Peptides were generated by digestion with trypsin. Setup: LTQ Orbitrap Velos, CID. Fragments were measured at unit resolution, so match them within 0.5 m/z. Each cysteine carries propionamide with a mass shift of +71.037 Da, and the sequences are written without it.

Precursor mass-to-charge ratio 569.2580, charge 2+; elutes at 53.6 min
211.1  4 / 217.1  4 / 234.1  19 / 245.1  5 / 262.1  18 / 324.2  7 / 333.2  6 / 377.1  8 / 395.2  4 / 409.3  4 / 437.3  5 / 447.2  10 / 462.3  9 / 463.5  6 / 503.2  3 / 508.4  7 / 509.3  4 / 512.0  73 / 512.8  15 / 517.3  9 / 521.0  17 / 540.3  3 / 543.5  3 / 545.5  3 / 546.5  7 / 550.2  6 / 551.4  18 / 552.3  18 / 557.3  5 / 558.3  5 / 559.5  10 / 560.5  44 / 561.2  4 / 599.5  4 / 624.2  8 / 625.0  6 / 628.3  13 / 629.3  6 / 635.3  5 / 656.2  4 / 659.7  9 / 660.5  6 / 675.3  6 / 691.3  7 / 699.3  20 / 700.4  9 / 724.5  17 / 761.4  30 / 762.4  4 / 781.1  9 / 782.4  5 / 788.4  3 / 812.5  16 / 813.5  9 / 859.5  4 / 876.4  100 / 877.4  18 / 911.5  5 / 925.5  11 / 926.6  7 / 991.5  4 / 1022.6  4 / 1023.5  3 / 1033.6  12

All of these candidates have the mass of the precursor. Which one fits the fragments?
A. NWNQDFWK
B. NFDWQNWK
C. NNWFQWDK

NFDWQNWK, candidate B. The counts of b and y ions that match are 5 for A, 10 for B and 5 for C.

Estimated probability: 99%
Explained peaks: {"a2": 234.1, "b2-NH3": 245.1, "b2": 262.1, "y2": 333.2, "b3": 377.1, "y3": 447.2, "y7++": 512.0, "y4-NH3": 558.3, "p-H2O++": 560.5, "b5": 691.3, "y5": 761.4, "y5 isotope": 762.4, "b6-NH3": 788.4, "y6-NH3": 859.5, "y6": 876.4, "y6 isotope": 877.4, "b7": 991.5}